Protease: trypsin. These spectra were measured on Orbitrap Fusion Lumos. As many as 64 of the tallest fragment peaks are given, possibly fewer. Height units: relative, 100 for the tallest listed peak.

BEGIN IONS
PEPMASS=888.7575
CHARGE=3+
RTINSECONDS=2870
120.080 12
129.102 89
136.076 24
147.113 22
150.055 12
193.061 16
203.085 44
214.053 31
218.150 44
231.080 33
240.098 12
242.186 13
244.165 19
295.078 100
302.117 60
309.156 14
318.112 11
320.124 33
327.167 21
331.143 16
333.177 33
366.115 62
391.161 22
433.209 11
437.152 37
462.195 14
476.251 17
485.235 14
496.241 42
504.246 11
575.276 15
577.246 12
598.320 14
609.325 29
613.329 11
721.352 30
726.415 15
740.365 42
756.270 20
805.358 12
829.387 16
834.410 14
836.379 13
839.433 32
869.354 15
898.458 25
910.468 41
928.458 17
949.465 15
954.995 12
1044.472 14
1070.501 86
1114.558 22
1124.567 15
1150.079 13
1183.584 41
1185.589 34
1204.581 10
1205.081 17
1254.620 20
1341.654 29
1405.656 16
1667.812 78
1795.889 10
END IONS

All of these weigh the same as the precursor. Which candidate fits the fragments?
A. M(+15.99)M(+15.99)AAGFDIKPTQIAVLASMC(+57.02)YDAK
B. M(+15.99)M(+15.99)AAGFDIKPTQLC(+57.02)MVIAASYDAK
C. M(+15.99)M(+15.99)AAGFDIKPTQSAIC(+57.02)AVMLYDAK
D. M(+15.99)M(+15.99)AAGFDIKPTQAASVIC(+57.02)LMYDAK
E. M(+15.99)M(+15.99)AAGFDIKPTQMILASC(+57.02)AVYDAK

M(+15.99)M(+15.99)AAGFDIKPTQSAIC(+57.02)AVMLYDAK, listed as C.

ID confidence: 99%
Marked peaks: 120.08 Imm-F; 129.10 y1-H2O; 136.08 Imm-Y; 147.11 y1; 218.15 y2; 231.08 b2-CH4SO; 242.19 int. IK; 295.08 b2; 302.12 b3-CH4SO; 309.16 int. PTQ-H2O; 320.12 int. GFD; 327.17 int. PTQ; 331.14 int. C(+57.02)AV; 333.18 y3; 366.12 b3; 391.16 int. AGFD; 433.21 int. GFDI; 437.15 b4; 485.24 int. PTQSA; 496.24 y4; 577.25 b6-CH4SO; 598.32 int. PTQSAI; 609.33 y5; 740.37 y6; 756.27 b7; 805.36 b8-CH4SO; 834.41 y15 2+; 839.43 y7; 869.35 b8; 898.46 y16 2+; 910.47 y8; 955.00 y17 2+; 1070.50 y9; 1114.56 y20 2+; 1150.08 y21 2+; 1183.58 y10; 1185.59 y22 2+; 1254.62 y11; 1341.65 y12; 1667.81 y15